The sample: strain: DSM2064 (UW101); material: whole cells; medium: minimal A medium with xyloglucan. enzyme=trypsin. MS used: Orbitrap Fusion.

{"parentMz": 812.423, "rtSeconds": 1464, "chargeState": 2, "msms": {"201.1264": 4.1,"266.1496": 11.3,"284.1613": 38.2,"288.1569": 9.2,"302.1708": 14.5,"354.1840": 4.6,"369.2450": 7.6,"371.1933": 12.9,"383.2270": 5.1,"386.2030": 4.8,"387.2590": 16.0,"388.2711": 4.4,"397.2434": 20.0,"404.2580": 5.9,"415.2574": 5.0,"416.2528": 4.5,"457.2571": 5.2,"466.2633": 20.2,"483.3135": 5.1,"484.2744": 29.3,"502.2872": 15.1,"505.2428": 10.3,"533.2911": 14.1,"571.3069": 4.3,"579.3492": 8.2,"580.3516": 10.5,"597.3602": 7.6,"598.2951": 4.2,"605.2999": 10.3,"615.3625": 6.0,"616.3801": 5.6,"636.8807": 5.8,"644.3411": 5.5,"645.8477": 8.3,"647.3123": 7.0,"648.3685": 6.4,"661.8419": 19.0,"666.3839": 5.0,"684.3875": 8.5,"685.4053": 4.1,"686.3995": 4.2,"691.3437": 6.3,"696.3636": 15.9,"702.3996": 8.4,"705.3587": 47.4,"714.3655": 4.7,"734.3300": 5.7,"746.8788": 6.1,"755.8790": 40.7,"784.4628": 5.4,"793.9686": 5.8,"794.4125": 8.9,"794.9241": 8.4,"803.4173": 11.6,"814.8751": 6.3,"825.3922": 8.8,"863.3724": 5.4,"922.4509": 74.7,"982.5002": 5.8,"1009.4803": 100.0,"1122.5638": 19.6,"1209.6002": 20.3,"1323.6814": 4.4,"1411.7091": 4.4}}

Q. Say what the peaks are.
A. 533.2911 -> y4; 825.3922 -> y6 +YE; 922.4509 -> y7 +P; 1009.4803 -> y8 +S; 505.2428 -> y8^2+; 1122.5638 -> y9 +I; 1209.6002 -> y10 +S; 605.2999 -> y10^2+; 661.8419 -> y11^2+ +L; 705.3587 -> y12^2+ +S; 755.8790 -> y13^2+ +T; 302.1708 -> b3 +ITS; 415.2574 -> b4 +L; 502.2872 -> b5 +S; 615.3625 -> b6 +I; 702.3996 -> b7 +S; 696.3636 -> y12-18^2+; 746.8788 -> y13-18^2+; 284.1613 -> b3-18; 397.2434 -> b4-18; 484.2744 -> b5-18; 597.3602 -> b6-18; 684.3875 -> b7-18; 387.2590 -> a4; 803.4173 -> precursor-18^2+; 288.1569 -> internal-SLS

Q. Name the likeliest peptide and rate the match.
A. ITSLSISPYEEKEK 0.99

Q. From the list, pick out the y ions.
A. y4, y6, y7, y8, y9, y10, y11, y12 and y13.

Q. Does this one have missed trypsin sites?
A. 1 missed: after K12.